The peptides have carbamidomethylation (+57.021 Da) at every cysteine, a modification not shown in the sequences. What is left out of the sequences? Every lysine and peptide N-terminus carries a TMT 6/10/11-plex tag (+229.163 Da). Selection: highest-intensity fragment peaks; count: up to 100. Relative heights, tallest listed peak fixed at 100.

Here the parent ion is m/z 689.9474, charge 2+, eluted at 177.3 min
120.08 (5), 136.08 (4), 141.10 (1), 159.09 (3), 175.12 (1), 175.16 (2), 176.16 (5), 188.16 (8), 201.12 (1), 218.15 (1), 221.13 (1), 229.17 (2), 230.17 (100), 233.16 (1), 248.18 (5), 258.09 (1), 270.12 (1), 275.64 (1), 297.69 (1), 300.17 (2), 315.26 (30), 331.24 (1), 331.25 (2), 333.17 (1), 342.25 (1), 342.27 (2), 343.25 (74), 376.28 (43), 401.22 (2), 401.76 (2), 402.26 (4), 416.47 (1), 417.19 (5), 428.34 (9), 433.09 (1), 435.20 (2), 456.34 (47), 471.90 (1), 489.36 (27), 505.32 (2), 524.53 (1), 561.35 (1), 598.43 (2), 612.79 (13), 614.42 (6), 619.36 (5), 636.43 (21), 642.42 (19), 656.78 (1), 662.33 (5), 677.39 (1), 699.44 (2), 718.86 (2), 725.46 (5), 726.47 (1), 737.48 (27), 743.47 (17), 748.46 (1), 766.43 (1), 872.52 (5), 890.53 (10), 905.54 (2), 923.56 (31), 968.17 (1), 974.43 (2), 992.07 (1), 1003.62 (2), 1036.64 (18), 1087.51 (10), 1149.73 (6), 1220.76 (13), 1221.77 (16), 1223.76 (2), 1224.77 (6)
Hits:
* LIWTFLK: 50%
* LLWTFIK: 50%
Observed mass: 1377.880 Da
Assigned peaks (first sequence): 120.08 imm(F); 159.09 imm(W); 230.17 tag ion; 300.17 int(IW); 315.26 a1; 343.25 b1; 376.28 y1; 401.22 int(IWT); 417.19 int(WTF-H2O); 428.34 a2; 435.20 int(WTF); 456.34 b2; 489.36 y2; 614.42 a3; 636.43 y3; 642.42 b3; 725.46 b4-H2O; 737.48 y4; 743.47 b4; 872.52 b5-H2O; 890.53 b5; 905.54 y5-H2O; 923.56 y5; 1003.62 b6; 1036.64 y6

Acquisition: The biological source of the sample is Homo sapiens. The sample: material: lung tissue; clinical group: never-smoker lung adenocarcinoma without EGFR or ALK alteration; extract: tryptic peptides, high-pH reversed-phase fraction, global proteome; fraction: 19. The peptides come from proteins digested with trypsin. Acquisition: HCD on Q Exactive.